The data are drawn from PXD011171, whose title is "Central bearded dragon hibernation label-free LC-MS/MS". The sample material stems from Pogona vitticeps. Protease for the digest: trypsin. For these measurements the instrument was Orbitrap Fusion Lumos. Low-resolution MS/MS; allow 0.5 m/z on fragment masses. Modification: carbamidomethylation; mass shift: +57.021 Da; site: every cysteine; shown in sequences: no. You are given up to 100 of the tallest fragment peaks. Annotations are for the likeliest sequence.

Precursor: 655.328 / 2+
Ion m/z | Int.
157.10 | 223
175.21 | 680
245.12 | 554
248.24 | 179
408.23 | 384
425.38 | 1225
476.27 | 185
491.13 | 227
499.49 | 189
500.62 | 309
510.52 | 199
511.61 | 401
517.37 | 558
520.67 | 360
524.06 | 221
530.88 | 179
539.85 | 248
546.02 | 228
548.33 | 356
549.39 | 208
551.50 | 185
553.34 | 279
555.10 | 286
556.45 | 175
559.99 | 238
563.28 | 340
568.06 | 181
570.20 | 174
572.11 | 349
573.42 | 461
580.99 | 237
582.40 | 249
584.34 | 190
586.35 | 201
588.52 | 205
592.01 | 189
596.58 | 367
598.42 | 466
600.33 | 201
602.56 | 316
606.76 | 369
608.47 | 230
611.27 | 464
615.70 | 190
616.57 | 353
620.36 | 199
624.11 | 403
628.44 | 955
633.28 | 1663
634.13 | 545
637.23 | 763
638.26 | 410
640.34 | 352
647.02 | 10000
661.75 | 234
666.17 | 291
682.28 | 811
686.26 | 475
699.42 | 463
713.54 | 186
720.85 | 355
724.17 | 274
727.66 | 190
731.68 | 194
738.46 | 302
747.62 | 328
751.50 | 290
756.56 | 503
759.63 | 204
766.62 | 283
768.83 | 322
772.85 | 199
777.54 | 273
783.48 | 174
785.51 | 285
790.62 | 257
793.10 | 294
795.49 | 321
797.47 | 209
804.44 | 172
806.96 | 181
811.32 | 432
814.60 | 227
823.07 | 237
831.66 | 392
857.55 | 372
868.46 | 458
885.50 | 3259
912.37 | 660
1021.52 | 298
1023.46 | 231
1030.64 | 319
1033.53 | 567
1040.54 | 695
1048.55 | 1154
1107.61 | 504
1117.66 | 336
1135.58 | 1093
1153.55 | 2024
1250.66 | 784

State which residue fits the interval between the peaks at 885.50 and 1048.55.
Difference 163.05, in line with tyrosine (Y) (residue mass 163.06).

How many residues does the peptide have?
11 amino acid residues.

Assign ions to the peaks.
y(1) +R (175.21), y(3) +YS (425.38), y(6) +AGE (682.28), y(7) +E (811.32), y(8) +T (912.37), y(9) +Q (1040.54), y(10) +L (1153.55), b(5) (628.44), b(6) +A (699.42), b(7) +G (756.56), b(8) +E (885.50), b(9) +Y (1048.55), b(10) +S (1135.58), y(1)-H2O (157.10), y(2)-NH3 (245.12), y(3)-NH3 (408.23), y(9)-NH3 (1023.46), b(7)-H2O (738.46), b(8)-NH3 (868.46), b(10)-H2O (1117.66), a(10) (1107.61)

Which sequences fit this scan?
RLQTEAGEYSR (high)